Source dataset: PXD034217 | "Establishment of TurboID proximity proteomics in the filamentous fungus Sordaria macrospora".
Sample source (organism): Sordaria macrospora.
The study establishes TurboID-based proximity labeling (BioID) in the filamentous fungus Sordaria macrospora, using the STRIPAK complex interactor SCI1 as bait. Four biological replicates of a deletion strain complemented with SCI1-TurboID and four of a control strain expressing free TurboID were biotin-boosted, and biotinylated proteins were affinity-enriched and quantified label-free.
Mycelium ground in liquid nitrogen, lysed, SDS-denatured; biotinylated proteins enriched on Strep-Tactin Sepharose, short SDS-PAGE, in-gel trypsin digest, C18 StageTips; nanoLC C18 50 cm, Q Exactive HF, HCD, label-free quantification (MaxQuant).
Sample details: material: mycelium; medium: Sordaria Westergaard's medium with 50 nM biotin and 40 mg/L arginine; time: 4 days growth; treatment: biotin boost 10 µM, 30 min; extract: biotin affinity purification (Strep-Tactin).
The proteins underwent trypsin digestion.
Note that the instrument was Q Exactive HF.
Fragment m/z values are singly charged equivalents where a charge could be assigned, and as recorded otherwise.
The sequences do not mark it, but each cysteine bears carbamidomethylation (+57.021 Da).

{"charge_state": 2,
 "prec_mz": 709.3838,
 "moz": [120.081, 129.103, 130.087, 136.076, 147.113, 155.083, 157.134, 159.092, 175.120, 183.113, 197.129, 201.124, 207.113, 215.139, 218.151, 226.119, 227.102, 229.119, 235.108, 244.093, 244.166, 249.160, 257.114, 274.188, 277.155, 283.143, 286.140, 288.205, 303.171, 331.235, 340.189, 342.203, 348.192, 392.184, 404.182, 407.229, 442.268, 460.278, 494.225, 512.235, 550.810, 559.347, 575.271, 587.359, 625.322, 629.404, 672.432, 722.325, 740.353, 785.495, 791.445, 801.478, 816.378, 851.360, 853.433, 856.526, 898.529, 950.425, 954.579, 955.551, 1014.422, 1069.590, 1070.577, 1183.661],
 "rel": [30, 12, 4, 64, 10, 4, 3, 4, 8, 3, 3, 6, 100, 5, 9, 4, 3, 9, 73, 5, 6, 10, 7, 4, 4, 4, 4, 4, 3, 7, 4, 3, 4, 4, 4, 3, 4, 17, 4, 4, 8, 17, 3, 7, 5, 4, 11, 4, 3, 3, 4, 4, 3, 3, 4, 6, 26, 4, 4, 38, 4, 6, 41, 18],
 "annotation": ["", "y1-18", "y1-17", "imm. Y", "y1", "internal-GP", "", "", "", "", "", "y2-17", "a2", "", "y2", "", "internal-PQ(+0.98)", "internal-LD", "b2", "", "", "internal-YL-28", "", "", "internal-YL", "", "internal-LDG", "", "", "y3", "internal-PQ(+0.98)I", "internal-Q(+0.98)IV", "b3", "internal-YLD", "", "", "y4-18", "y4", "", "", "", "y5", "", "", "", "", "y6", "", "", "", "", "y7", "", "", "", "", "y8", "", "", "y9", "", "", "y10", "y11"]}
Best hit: AYLDGPQ(+0.98)IVELAK - near certain, 99%
Mods: deamidation on Q7
Molecular formula: C65H104N14O21
Calculated monoisotopic mass: 1416.7500 Da
Error: +2.1 ppm
Matched intensity: 73%
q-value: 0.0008
Source protein: Uncharacterized protein (SMACR_01282, A0A8S8ZXI4)
Location: 107-119
Species: Sordaria macrospora
Measured neutral mass: 1416.753 Da
Residues whose order the peaks leave open: A1-Y2